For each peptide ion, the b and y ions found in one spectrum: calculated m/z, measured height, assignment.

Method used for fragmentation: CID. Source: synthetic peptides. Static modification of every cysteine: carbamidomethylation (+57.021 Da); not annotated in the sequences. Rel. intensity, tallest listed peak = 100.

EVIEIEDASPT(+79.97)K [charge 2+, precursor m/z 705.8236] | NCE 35
mz 229.118 intens 12 <b2>, mz 328.127 intens 7 <y2>, mz 342.202 intens 13 <b3>
mz 349.641 intens 2 <y6^2>, mz 414.163 intens 8 <y7^2>, mz 425.180 intens 47 <y3>
mz 470.705 intens 3 <y8^2>, mz 471.245 intens 23 <b4>, mz 512.212 intens 79 <y4>
mz 535.226 intens 6 <y9^2>, mz 583.249 intens 33 <y5>, mz 584.329 intens 22 <b5>
mz 591.768 intens 51 <y10^2>, mz 641.302 intens 11 <y11^2>, mz 698.276 intens 22 <y6>
mz 827.318 intens 100 <y7>, mz 828.399 intens 26 <b7>, mz 899.436 intens 28 <b8>
mz 940.402 intens 75 <y8>, mz 986.468 intens 18 <b9>, mz 1069.445 intens 51 <y9>
mz 1083.520 intens 1 <b10>, mz 1182.529 intens 41 <y10>, mz 1264.534 intens 1 <b11>

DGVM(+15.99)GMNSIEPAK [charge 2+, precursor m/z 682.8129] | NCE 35
mz 218.150 intens 3 <y2>, mz 272.124 intens 13 <b3>, mz 315.203 intens 100 <y3>
mz 419.159 intens 10 <b4>, mz 444.245 intens 52 <y4>, mz 445.226 intens 7 <y8^2>
mz 476.181 intens 2 <b5>, mz 547.254 intens 66 <y10^2>, mz 557.329 intens 11 <y5>
mz 596.789 intens 22 <y11^2>, mz 607.221 intens 13 <b6>, mz 625.299 intens 9 <y12^2>
mz 644.361 intens 20 <y6>, mz 721.264 intens 7 <b7>, mz 758.404 intens 33 <y7>
mz 808.296 intens 5 <b8>, mz 889.445 intens 7 <y8>, mz 921.380 intens 20 <b9>
mz 946.466 intens 42 <y9>, mz 1050.423 intens 95 <b10>, mz 1093.502 intens 45 <y10>
mz 1147.476 intens 2 <b11>, mz 1218.513 intens 10 <b12>

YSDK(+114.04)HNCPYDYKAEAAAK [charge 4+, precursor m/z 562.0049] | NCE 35
mz 251.103 intens 2 <b2>, mz 280.656 intens 1 <y6^2>, mz 289.187 intens 1 <y3>
mz 344.703 intens 3 <y7^2>, mz 360.224 intens 6 <y4>, mz 366.130 intens 3 <b3>
mz 373.167 intens 1 <b5^2>, mz 426.235 intens 100 <y8^2>, mz 430.188 intens 1 <b6^2>
mz 483.748 intens 1 <y9^2>, mz 489.267 intens 4 <y5>, mz 500.898 intens 1 <y13^3>
mz 510.204 intens 4 <b7^2>, mz 519.874 intens 38 <b11^3>, mz 546.584 intens 3 <y14^3>
mz 586.251 intens 1 <b13^3>, mz 608.267 intens 2 <b4>, mz 613.806 intens 13 <y11^2>
mz 627.297 intens 17 <y15^3>, mz 629.265 intens 1 <b14^3>, mz 640.262 intens 4 <b9^2>
mz 652.944 intens 1 <b15^3>, mz 665.639 intens 52 <y16^3>, mz 676.623 intens 3 <b16^3>
mz 688.399 intens 7 <y7>, mz 693.822 intens 2 <y12^2>, mz 694.650 intens 34 <y17^3>
mz 697.775 intens 48 <b10^2>, mz 700.302 intens 2 <b17^3>, mz 745.326 intens 4 <b5>
mz 750.843 intens 3 <y13^2>, mz 779.307 intens 4 <b11^2>, mz 819.372 intens 1 <y14^2>
mz 843.354 intens 1 <b12^2>, mz 1019.400 intens 2 <b7>

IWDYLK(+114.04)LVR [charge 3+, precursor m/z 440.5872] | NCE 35
mz 175.119 intens 13 <y1>, mz 274.187 intens 34 <y2>, mz 300.171 intens 27 <b2>
mz 315.208 intens 58 <y4^2>, mz 371.750 intens 18 <y5^2>, mz 387.271 intens 98 <y3>
mz 415.198 intens 22 <b3>, mz 453.282 intens 40 <y6^2>, mz 467.245 intens 13 <b6^2>
mz 510.795 intens 100 <y7^2>, mz 523.787 intens 4 <b7^2>, mz 573.321 intens 3 <b8^2>
mz 578.261 intens 20 <b4>, mz 603.835 intens 93 <y8^2>, mz 629.409 intens 25 <y4>
mz 691.345 intens 25 <b5>, mz 742.493 intens 3 <y5>, mz 905.557 intens 2 <y6>
mz 933.483 intens 4 <b6>

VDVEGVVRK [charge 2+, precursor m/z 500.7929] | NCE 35
mz 147.113 intens 2 <y1>, mz 215.103 intens 12 <b2>, mz 279.690 intens 2 <y5^2>
mz 303.214 intens 6 <y2>, mz 314.171 intens 9 <b3>, mz 344.211 intens 8 <y6^2>
mz 393.745 intens 100 <y7^2>, mz 402.282 intens 12 <y3>, mz 427.740 intens 3 <b8^2>
mz 443.214 intens 10 <b4>, mz 451.259 intens 26 <y8^2>, mz 558.372 intens 50 <y5>
mz 599.304 intens 3 <b6>, mz 687.415 intens 28 <y6>, mz 698.372 intens 1 <b7>
mz 786.483 intens 11 <y7>, mz 854.473 intens 9 <b8>, mz 901.510 intens 3 <y8>

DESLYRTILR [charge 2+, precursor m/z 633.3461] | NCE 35
mz 245.077 intens 2 <b2>, mz 332.109 intens 2 <b3>, mz 502.335 intens 7 <y4>
mz 511.311 intens 42 <y8^2>, mz 575.833 intens 100 <y9^2>, mz 764.357 intens 2 <b6>
mz 978.489 intens 3 <b8>, mz 1091.573 intens 10 <b9>